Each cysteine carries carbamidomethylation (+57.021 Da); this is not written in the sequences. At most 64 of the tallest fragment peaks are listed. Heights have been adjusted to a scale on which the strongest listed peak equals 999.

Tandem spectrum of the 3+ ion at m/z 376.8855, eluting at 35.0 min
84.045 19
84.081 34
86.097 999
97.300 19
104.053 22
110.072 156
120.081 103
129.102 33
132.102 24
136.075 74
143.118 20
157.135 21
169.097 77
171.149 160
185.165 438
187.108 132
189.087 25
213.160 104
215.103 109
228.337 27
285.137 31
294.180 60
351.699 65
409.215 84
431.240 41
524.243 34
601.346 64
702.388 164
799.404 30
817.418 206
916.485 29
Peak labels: 86.097: imm(L/I), 185.165: a2, 817.418: y7, 702.388: y6, 110.072: imm(H), 187.108: int. VD-28, 215.103: int. VD, 213.160: b2, 120.081: imm(F), 409.215: y7^2, 351.699: y6^2, 601.346: y5, 294.180: y2, 431.240: y3, 84.081: imm(K-17), 129.102: y1-18, 799.404: y7-18, 916.485: y8
Peptide call: LVVDTGLHFK (0.99)
Modifications: none
Calculated monoisotopic mass: 1127.6339 Da
Intensity explained: 84%
Bond coverage: 6 of 9
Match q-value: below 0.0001
Order not shown by the fragments: L1-V2, G6-L7, F9-K10

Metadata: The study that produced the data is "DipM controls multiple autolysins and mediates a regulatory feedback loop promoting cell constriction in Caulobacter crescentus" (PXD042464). The sample was sourced from Caulobacter vibrioides. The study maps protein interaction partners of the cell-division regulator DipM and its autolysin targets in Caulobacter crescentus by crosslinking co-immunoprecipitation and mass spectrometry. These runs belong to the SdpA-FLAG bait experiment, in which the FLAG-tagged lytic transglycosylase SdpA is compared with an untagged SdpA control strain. Conditions of this sample: strain: NA1000 derivative; material: cells; extract: anti-FLAG co-immunoprecipitation after formaldehyde crosslinking. Digestion protease: trypsin. The measurements used Q Exactive Plus as the mass spectrometer and HCD for fragmentation.